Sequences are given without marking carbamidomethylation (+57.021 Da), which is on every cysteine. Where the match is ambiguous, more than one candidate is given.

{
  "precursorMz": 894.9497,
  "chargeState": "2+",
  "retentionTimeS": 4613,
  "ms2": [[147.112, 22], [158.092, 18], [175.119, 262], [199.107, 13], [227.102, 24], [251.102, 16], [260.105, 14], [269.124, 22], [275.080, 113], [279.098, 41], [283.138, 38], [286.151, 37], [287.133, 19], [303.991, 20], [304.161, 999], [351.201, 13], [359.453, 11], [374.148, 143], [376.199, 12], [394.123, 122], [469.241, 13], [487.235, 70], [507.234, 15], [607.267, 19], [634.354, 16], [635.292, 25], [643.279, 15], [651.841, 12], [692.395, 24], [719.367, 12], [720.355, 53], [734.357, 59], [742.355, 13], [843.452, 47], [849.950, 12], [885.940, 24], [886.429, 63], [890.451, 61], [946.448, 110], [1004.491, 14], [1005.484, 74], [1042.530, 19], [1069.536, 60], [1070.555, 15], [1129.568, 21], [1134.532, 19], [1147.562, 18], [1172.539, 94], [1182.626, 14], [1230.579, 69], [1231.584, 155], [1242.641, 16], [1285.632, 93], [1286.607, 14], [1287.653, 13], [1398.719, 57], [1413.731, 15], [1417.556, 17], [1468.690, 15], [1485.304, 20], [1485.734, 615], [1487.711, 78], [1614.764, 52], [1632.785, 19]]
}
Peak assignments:
304.161  y2
1485.734  b13
175.119  y1
374.148  b3
275.080  b2
946.448  y8
1172.539  y10-17
1285.632  y11-17
487.235  b4
886.429  parent-17(2+)
1069.536  b9
734.357  b13-18(2+)
1398.719  y12-17
720.355  y6
1614.764  b14
843.452  b7
286.151  y2-18
885.940  parent-18(2+)
227.102  internal-PE
287.133  y2-17
607.267  y5
158.092  y1-17
1468.690  b13-17
260.105  internal-CV
1182.626  b10
199.107  internal-PE-28
651.841  y11(2+)
Candidate sequences:
1. NCVLLSRPEISTDER	99%
Mods: only the fixed ones
Formula: C73H125N23O27S
Calculated mass: 1787.8836 Da
Precursor mass error: +0.7 ppm
Intensity explained: 73%
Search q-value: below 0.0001
Stretches of unproven order: N1-C2, L5-R7, P8-E9, S11-D13

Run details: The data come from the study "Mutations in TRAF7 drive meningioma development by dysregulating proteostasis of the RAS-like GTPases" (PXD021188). Sample: Homo sapiens. Recorded for this sample: material: primary meningeal cells; extract: tryptic digest, total proteome. Protease used: trypsin. The instrument in this experiment was Q Exactive HF.